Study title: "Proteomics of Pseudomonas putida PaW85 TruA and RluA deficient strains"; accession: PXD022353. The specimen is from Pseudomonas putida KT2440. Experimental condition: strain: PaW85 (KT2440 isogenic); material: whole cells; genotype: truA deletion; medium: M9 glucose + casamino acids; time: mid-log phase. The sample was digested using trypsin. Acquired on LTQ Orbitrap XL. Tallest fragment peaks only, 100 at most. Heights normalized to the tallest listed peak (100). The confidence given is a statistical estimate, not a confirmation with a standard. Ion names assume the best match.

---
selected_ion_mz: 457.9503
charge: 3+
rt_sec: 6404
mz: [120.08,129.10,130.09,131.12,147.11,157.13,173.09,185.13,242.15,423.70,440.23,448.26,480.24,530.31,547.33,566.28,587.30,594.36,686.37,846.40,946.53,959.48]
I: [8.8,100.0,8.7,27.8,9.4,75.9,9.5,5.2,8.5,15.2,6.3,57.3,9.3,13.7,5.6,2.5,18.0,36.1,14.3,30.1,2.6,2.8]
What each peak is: 147.11: y1 +K; 448.26: y4 +PGF; 547.33: y5 +V; 946.53: y9; 530.31: y10^2+ +I; 594.36: y11^2+ +K; 185.13: b2 +AI; 129.10: y1-H2O; 130.09: y1-NH3; 157.13: a2; 120.08: imm. F
Candidate sequences:
1. AIKIEAAKVPGFK (almost certain, 99%)
Share of listed intensity explained: 69%
Bonds covered: 6 of 12
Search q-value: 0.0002
Protein match: DNA-binding protein HU-beta (hupB, Q88KI7)
Position in protein: 68-80
Order not shown by the fragments: A1-I2, E5-K8, P10-F12
Further peaks fit a co-eluting peptide: LQTAIC[Carbamidomethyl]VFHQR, 3+, precursor 458.24. Ions: 242.15: b2; 440.23: y3; 587.30: y4; 686.37: y5; 846.40: y6; 959.48: y7